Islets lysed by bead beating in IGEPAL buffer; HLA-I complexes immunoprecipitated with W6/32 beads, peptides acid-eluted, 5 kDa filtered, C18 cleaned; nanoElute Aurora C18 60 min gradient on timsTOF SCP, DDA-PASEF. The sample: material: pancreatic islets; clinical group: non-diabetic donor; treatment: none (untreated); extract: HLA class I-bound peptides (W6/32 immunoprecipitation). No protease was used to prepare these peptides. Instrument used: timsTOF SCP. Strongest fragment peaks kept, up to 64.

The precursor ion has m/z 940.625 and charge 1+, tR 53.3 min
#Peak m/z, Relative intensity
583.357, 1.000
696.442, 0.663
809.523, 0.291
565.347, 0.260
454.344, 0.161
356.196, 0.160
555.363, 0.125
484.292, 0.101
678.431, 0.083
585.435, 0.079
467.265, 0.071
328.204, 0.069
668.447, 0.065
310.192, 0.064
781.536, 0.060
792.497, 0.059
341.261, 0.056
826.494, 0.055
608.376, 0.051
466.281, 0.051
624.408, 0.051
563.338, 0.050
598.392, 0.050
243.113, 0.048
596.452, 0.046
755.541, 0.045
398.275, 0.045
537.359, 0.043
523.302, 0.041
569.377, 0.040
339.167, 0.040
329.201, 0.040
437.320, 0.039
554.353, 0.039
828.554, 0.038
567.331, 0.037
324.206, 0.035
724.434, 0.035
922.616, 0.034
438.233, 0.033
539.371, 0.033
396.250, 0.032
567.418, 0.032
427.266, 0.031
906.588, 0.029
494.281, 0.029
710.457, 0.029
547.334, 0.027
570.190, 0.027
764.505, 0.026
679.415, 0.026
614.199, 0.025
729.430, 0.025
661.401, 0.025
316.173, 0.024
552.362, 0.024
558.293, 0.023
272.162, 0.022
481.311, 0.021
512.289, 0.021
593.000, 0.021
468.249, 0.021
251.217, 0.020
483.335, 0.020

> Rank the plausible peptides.
- ANGIKVLLI	confident

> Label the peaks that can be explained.
583.357 (b6), 696.442 (b7), 809.523 (b8), 565.347 (b6-H2O), 454.344 (int. IKVL), 356.196 (b4), 555.363 (a6), 484.292 (b5), 678.431 (b7-H2O), 585.435 (y5), 467.265 (b5-NH3), 328.204 (a4), 668.447 (a7), 781.536 (a8), 792.497 (b8-NH3), 341.261 (int. IKV), 466.281 (b5-H2O), 243.113 (b3), 755.541 (y7), 398.275 (int. GIKV), 339.167 (b4-NH3), 922.616 (precursor-H2O), 679.415 (b7-NH3)